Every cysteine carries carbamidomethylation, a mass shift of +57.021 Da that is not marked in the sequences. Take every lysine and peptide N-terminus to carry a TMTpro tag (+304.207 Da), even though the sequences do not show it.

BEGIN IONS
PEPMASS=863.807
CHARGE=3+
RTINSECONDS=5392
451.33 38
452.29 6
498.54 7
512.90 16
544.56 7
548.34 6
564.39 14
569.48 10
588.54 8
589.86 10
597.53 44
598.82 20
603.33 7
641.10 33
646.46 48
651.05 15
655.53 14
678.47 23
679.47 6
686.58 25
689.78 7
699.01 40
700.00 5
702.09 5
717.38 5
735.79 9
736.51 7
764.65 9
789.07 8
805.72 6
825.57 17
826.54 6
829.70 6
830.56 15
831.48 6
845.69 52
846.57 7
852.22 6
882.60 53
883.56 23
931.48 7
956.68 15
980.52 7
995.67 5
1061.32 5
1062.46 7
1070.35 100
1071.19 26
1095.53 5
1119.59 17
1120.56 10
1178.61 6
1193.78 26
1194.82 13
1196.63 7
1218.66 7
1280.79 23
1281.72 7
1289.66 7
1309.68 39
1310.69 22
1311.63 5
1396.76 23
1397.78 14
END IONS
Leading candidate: FNGEDIDTISPTLGFNIK (0.99)
Formula: C105[13C]14H187N23[15N]4O36
Bonds covered: 11 of 17
Source protein: ADP-ribosylation factor-like protein 2 (ARL2, P36404)
Species: Homo sapiens
Neutral mass: 2588.399 Da
Order taken from the database: F1-I6, P11-T12
Explained peaks:
y1 451.33
y2 564.39
y3 678.47
y4 825.57
y5 882.60
y6 995.67
y6++ 498.54
y8 1193.78
y8++ 597.53
y9 1280.79
y9++ 641.10
y12++ 805.72
b6 980.52
b7 1095.53
b8 1196.63
b8++ 598.82
b9 1309.68
b9++ 655.53
b10 1396.76
b10++ 699.01
b15++ 956.68
b17++ 1070.35
b8-H2O 1178.61
b9-H2O++ 646.46
b12-H2O++ 789.07
b13-H2O++ 845.69
y3 13C 679.47
y4 13C 826.54
y5 13C 883.56
y8 13C 1194.82
y9 13C 1281.72
b9 13C 1310.69
b10 13C 1397.78

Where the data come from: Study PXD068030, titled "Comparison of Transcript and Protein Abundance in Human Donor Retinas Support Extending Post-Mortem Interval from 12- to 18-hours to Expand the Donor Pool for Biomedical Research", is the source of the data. The sample is from Homo sapiens. Sample conditions: material: retina (macular punch inferior to fovea); mixed in multiplex: post-mortem interval 12 h and 18 h, 7 donors; fraction: high pH fraction 30% acetonitrile. The digest was prepared with trypsin. Fragmentation was carried out by CID, with Orbitrap Eclipse as the instrument. Fragment masses are of low resolution, good to about 0.5 m/z.